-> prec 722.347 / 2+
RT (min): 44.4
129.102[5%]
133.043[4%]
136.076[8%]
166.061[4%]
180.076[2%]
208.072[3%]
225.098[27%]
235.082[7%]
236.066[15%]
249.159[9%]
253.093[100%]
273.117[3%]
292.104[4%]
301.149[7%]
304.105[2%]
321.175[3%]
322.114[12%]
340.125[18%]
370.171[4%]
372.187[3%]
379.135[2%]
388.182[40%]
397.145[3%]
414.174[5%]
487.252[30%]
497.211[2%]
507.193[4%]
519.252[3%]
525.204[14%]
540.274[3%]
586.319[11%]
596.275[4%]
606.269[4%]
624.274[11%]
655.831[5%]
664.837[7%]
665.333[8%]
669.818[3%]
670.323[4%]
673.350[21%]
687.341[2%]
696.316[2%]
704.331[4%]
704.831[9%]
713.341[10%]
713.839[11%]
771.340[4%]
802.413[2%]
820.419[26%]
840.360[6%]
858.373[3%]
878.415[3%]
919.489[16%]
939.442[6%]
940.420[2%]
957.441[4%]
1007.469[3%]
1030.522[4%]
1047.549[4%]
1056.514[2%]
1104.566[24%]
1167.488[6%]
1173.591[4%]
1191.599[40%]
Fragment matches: y1-H2O 129.102, a2 225.098, b2-H2O 235.082, b2 253.093, int(SGQ) 273.117, y3 301.149, b3-H2O 322.114, b3 340.125, y4-H2O 370.171, int(SGQV) 372.187, b4-H2O 379.135, y4 388.182, b4 397.145, y5 487.252, a5 497.211, b5-H2O 507.193, b5 525.204, y6 586.319, a6 596.275, b6-H2O 606.269, b6 624.274, y13-H2O 2+ 655.831, y13 2+ 664.837, y13 2+ 13C 665.333, y7 673.350, prec-H2O 2+ 713.341, prec-NH3 2+ 713.839, b7 771.340, y8-H2O 802.413, y8 820.419, b8-H2O 840.360, b8 858.373, y9 919.489, b9-NH3 940.420, b9 957.441, y10-NH3 1030.522, y10 1047.549, b10 1056.514, y11 1104.566, y12-H2O 1173.591, y12 1191.599
Candidate: DHSGQVFSVVSN(-nh3)GK, probability 75%
Precursor neutral mass: 1442.679 Da

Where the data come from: Source species: Homo sapiens. Experimental condition: material: L-PRF conditioned medium; extract: conditioned medium, 3 kDa ultrafiltration. For digestion, trypsin was used. Precursors were fragmented using HCD; instrument: LTQ Orbitrap Elite.